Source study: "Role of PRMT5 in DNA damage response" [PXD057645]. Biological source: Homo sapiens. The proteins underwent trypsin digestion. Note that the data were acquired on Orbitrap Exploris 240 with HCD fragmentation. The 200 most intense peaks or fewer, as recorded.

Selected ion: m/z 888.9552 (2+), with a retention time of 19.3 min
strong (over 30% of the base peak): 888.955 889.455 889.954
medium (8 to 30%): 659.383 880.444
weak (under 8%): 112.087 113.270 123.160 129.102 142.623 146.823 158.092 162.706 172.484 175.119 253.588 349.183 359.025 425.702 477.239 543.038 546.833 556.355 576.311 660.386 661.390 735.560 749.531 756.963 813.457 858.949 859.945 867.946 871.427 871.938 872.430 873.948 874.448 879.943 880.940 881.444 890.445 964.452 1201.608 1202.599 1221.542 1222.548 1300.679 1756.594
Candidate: KALSRQEMQEVQSSR [90%]
Modifications: none
Chemical formula: C71H125N25O26S
Calculated monoisotopic mass: 1775.8948 Da
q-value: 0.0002
Organism: Homo sapiens
Peak annotations:
precursor++ 888.955
precursor++ M+1 889.455
precursor++ M+2 889.954
precursor-NH3++ 880.444
precursor-NH3++ M+1 880.940
precursor-H2O++ 879.943
precursor-NH3++ M+2 881.444
y5+ 576.311
y1+ 175.119
y10+ 1221.542
b10+ 1201.608
b7+ 813.457
y8+ 964.452
b5+ 556.355
b11+ 1300.679
y3+ 349.183
y10+ M+1 1222.548
imm. R-NH3 112.087
y1-NH3+ 158.092
y4+ 477.239